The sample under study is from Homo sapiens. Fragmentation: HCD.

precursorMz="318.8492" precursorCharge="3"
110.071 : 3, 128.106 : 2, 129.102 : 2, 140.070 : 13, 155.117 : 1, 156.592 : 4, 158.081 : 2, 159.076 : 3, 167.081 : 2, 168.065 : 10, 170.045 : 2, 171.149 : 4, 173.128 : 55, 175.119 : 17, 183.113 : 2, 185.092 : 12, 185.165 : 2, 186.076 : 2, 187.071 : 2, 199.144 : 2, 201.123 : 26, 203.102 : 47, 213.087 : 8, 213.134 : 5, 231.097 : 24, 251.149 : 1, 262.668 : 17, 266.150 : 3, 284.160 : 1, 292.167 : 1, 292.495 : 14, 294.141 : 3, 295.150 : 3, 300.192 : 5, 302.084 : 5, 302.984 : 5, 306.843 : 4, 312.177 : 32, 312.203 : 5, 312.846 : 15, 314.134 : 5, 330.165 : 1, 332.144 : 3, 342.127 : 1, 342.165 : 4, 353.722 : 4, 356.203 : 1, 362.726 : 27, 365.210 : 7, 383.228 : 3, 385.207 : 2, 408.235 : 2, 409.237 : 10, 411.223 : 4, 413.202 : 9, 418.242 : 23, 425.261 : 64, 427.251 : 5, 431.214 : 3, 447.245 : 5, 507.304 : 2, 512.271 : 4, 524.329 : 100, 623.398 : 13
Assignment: TETVVLHR (99%)
Elemental formula: C41H71N13O13; Matched intensity: 81%; Source protein: C-Jun-amino-terminal kinase-interacting protein 3 (MAPK8IP3, Q9UPT6); Position in protein: 1172-1179; Taxon: Homo sapiens
Explained peaks: 110.071 = Imm-H, 156.592 = y2++, 171.149 = int. VV-CO, 173.128 = int. TV-CO, 175.119 = y1+, 183.113 = int. TV-H2O, 199.144 = int. VV, 201.123 = int. TV, 203.102 = a2+, 213.087 = b2-H2O+, 213.134 = y3++, 231.097 = b2+, 251.149 = int. LH, 262.668 = y4++, 295.150 = y2-NH3+, 300.192 = int. TVV, 312.177 = y2+, 312.203 = y5++, 312.846 = parent-H2O+++, 314.134 = b3-H2O+, 330.165 = int. ETV, 332.144 = b3+, 353.722 = y6-H2O++, 362.726 = y6++, 408.235 = y3-NH3+, 413.202 = b4-H2O+, 418.242 = y7-H2O++, 425.261 = y3+, 427.251 = y7++, 431.214 = b4+, 507.304 = y4-NH3+, 512.271 = b5-H2O+, 524.329 = y4+, 623.398 = y5+